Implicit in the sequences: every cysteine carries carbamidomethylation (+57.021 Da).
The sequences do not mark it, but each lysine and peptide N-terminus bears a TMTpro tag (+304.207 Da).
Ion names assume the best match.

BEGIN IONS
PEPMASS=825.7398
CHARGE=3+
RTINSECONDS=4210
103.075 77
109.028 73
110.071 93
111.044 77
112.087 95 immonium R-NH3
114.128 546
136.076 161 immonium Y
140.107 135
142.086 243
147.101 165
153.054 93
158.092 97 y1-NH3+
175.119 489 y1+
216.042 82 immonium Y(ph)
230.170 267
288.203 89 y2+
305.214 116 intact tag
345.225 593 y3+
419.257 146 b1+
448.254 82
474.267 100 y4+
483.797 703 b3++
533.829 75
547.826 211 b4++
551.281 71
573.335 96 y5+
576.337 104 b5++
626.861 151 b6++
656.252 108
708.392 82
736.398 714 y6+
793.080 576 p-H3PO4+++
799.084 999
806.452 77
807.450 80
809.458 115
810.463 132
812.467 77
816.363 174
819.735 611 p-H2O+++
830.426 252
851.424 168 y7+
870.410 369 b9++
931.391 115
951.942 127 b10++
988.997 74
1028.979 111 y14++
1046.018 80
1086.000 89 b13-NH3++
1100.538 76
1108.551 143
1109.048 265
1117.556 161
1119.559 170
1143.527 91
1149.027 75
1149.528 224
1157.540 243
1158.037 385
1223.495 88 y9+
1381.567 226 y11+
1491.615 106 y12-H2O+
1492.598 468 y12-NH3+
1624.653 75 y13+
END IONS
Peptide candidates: {"NKDQGTY[Phospho]EDYVEGLR": "low, 60%", "NKDQGTYEDY[Phospho]VEGLR": "very low, 35%"}
Protein's organism: Homo sapiens
Observed mass: 2474.198 Da

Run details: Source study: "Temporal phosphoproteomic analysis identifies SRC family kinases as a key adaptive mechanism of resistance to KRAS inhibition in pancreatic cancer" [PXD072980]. The biological material was derived from Homo sapiens. Conditions of this sample: strain: Panc 04.03; material: pancreatic cancer cells. Protein digestion was performed with trypsin. MS2 spectra: HCD, acquired on Orbitrap Exploris 480.